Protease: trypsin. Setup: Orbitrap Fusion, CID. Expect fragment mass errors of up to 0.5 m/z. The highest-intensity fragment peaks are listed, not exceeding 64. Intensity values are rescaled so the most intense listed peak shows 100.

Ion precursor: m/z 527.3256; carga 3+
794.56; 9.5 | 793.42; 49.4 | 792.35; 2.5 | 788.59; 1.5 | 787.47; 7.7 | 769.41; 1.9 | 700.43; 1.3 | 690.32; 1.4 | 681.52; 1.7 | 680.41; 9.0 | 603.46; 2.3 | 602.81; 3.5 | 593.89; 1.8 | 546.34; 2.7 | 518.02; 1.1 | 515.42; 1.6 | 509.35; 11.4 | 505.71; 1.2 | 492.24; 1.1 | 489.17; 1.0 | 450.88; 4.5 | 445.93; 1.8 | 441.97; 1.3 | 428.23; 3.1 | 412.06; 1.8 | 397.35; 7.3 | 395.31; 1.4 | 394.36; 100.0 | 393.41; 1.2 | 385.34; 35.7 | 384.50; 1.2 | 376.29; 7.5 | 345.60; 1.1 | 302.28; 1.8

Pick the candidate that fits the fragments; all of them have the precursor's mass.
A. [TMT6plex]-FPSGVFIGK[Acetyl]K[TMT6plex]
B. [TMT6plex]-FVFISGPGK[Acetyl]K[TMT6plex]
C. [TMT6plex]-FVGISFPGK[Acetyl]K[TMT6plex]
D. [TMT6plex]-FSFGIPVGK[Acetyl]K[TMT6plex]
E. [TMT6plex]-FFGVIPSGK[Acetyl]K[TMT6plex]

E, sequence [TMT6plex]-FFGVIPSGK[Acetyl]K[TMT6plex].

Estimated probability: 99%
Annotated peaks:
y5^2: 394.36
b5: 793.42
y5-18^2: 385.34
b5 M+1: 794.56
b4: 680.41
y5: 787.47
y1: 376.29
b5^2: 397.35
y6^2: 450.88
y2: 546.34
y3: 603.46
b4 M+1: 681.52
y5 M+1: 788.59